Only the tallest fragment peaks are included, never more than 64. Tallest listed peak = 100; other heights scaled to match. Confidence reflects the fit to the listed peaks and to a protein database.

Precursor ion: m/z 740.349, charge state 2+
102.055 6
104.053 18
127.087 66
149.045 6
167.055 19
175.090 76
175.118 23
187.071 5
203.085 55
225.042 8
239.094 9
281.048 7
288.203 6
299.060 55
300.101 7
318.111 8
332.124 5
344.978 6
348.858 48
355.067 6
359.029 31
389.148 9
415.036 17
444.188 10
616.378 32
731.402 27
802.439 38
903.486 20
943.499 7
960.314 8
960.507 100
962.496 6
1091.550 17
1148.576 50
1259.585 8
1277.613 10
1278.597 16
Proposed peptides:
  AMEGMGTADNTLIR	99%
Modified residues: none
Molecular formula: C59H102N18O22S2
Share of listed intensity explained: 60%
Bond coverage: 10 of 13
Measured neutral mass: 1478.683 Da
Peaks accounted for:
* 102.06 = immonium E
* 104.05 = immonium M
* 175.09 = a2
* 175.12 = y1
* 187.07 = internal EG
* 203.09 = b2
* 288.20 = y2
* 300.10 = internal MEG-18
* 318.11 = internal MEG
* 332.12 = b3
* 389.15 = b4
* 616.38 = y5
* 731.40 = y6
* 802.44 = y7
* 903.49 = y8
* 960.51 = y9
* 1091.55 = y10
* 1148.58 = y11
* 1277.61 = y12

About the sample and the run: Organism: Xenopus laevis. Digested with trypsin. Mass spectrometer: Q Exactive Plus.